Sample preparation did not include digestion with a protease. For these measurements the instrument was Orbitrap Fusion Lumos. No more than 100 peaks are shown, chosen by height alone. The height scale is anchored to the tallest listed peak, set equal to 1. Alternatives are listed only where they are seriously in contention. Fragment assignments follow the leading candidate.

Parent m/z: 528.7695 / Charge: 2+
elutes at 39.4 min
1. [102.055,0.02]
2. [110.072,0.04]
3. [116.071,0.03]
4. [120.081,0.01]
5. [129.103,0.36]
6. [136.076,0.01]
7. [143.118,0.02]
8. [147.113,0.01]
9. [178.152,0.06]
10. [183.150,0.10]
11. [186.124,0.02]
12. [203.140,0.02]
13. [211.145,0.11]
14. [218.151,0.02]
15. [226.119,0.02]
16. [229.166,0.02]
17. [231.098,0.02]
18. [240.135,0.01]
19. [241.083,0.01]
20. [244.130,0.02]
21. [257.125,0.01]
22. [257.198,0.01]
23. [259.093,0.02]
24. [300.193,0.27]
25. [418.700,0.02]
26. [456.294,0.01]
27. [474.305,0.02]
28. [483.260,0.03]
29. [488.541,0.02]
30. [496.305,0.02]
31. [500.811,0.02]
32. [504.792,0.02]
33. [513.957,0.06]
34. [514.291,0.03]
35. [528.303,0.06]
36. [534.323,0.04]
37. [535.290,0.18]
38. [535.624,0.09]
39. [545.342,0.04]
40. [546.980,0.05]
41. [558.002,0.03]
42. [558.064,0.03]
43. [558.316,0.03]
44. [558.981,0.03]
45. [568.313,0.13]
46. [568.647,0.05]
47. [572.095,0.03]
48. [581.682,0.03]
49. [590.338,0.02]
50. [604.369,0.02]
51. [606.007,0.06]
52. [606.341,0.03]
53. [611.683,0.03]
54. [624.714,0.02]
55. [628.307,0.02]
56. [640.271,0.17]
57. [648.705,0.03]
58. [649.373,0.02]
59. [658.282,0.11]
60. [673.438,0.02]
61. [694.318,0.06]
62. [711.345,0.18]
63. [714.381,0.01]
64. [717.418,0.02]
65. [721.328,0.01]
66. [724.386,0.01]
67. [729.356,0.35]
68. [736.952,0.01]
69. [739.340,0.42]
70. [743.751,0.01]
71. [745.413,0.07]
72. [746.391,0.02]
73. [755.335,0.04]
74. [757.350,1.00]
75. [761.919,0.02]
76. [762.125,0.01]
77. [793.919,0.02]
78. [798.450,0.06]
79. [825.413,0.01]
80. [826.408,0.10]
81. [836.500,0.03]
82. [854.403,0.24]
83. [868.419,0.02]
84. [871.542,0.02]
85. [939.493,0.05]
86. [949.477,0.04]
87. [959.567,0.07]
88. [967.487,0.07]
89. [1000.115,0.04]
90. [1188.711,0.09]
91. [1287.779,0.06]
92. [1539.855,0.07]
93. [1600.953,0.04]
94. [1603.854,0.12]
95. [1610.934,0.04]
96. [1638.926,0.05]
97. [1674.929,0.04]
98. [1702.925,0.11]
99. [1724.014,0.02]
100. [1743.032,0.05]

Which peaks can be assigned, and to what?
  203.140 y2 +LA
  300.193 y3 +P
  798.450 y7
  259.093 b2 +EE
  658.282 b5 +ERN
  757.350 b6 +V
  854.403 b7 +P
  967.487 b8 +L
  241.083 b2-H2O
  640.271 b5-H2O
  739.340 b6-H2O
  418.700 b7-H2O++
  949.477 b8-H2O
  102.055 a1
  231.098 a2
  729.356 a6
  826.408 a7
  939.493 a8

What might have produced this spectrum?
{"EEERNVPLA": "99%"}

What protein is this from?
Cyclin-G1 (CCNG1, P51959), residues 110 to 118.

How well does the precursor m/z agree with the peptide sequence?
The theoretical value, m/z 528.7696, yields a relative error of -0.3 ppm.

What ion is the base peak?
You are looking at b6 at m/z 757.350, which corresponds to the first 6 residues (EEERNV), charge 1+.